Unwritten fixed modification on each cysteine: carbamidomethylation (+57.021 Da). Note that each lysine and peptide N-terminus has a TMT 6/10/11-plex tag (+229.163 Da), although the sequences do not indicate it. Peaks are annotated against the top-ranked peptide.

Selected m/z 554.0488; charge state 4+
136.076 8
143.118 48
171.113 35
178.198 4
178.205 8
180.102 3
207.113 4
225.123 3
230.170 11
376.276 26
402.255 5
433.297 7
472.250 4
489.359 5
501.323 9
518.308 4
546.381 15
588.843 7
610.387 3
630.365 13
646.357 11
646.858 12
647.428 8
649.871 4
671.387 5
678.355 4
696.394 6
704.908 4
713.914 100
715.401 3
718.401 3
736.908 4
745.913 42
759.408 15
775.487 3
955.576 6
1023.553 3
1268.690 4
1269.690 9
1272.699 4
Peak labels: y1 376.276 | b5 759.408 | b4 630.365 | y10-CH4SO++ isotope 646.858 | cleaved tag 230.170 | y10-CH4SO++ 646.357 | b3 501.323 | b2 402.255 | y10++ 678.355 | y3 610.387
ID: ATVEEVDAAM(ox)NARPHK
Match confidence: 0.90
PTMs: oxidation on M10; Elemental formula: C88[13C]8H159N25[15N]2O30S; Matched intensity: 23%; Backbone bonds with an ion: 7 of 15; Termini: one end was not made by the enzyme; Residues whose order the peaks leave open: A1-T2, D7-R13, P14-H15

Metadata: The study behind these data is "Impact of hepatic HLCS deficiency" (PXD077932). Source organism: Mus musculus. Experimental condition: run type: fraction series; material: liver; genotype: Hlcs floxed; time: 24 h fasted; tmt mix: eGFP-injected control and iCre-injected Hlcs liver knockout; fraction: 17. The protease used was trypsin. Instrument: Orbitrap Fusion Lumos; fragmentation: HCD.